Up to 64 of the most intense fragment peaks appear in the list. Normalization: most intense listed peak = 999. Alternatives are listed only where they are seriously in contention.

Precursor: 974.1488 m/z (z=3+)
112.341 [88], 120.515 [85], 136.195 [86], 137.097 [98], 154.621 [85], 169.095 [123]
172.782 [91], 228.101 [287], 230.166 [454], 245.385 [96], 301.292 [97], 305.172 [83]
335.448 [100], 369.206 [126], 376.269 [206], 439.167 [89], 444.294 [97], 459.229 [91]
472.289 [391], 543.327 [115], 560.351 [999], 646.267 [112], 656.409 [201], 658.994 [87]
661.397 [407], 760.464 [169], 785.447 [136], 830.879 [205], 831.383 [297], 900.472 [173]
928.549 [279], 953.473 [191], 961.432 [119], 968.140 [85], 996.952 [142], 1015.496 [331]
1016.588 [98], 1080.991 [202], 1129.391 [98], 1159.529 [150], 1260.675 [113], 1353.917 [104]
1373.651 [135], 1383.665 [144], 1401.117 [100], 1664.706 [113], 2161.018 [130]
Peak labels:
mz,ion
376.269,y(1) +K[+229.1629]
560.351,y(3) +PS
661.397,y(4) +T
760.464,y(5) +V
928.549,y(7) +PA
1260.675,y(11)
953.473,y(17)^2
472.289,b(2) +[+229.1629]-LE
543.327,b(3) +A
656.409,b(4) +I
785.447,b(5) +E
900.472,b(6) +D
1015.496,b(7) +D
830.879,b(13)^2
961.432,b(16)^2 +SSS
996.952,b(17)^2 +A
1080.991,b(19)^2 +PA
444.294,a(2)
968.140,p-H2O^3
169.095,int. AP
369.206,int. PAVT
230.166,cleaved tag
831.383,b(13)^2 isotope
Interpretation: [+229.1629]-LEAIEDDSGRETDSSSAPAVTPSK[+229.1629] 99%
Modified residues: a TMT 6/10/11-plex tag on the N-terminus and a TMT 6/10/11-plex tag on K24
Molecular formula: C116[13C]8H204N30[15N]2O48
Matched intensity: 68%
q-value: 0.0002
Source protein: Ubiquitin carboxyl-terminal hydrolase 14 (Usp14, Q9JMA1)
Protein positions: 215-238
Residues the ladder does not order: L1-E2, S8-D13, P18-A19, P22-S23

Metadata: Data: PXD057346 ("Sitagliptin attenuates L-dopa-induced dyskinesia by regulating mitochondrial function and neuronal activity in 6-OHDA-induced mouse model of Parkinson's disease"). The sample under study is from Mus musculus. The sample: run type: fraction series; material: striatum; mixed conditions: vehicle + L-dopa and sitagliptin + L-dopa; fraction: fraction 03. Digestion was done with trypsin. MS instrument: Orbitrap Exploris 240 | fragmentation: HCD.